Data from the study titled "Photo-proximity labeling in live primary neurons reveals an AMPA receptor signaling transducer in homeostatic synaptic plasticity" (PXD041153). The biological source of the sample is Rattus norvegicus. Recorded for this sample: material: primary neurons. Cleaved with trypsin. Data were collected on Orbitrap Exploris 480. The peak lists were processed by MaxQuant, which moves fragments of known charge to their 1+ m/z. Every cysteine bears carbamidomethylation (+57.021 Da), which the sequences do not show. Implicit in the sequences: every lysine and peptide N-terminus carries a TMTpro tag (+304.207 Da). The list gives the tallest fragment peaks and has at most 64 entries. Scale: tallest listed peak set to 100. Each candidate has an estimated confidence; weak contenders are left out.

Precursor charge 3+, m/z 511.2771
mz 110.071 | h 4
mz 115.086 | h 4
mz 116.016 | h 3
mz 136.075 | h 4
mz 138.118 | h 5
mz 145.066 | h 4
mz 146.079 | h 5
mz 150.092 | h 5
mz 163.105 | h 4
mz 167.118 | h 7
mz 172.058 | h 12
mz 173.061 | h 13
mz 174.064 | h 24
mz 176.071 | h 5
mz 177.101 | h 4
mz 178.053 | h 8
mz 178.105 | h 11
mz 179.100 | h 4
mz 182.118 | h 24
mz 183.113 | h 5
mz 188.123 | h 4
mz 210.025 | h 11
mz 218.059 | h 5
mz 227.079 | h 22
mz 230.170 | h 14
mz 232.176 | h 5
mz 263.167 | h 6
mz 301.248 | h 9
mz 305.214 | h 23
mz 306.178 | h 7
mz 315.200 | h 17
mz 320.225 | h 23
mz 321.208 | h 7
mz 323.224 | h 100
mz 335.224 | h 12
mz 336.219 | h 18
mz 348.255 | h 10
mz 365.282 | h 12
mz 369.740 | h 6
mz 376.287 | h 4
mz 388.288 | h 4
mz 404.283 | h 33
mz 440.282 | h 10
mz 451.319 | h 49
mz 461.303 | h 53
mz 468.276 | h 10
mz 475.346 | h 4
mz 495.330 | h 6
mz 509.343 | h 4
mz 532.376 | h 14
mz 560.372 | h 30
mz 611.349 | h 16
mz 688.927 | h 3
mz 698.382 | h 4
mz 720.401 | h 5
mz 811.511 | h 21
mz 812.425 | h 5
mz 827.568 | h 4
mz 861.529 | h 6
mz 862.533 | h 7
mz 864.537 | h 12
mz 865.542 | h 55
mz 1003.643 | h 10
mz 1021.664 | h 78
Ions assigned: 305.214 is intact tag | 306.178 is y2^2 | 376.287 is a1 | 404.283 is b1 | 451.319 is y1 | 461.303 is b2 | 532.376 is a3 | 560.372 is b3 | 611.349 is y2 | 698.382 is y3 | 720.401 is b4 | 812.425 is y5
Candidate peptides:
1) VGVCGGSCK | 99%
Modified residues: only the fixed ones | Elemental formula: C51[13C]14H112N14[15N]4O19S2 | Precursor mass error: -3.2 ppm | Explained intensity: 27% | Measured neutral mass: 1530.809 Da | Order taken from the database: none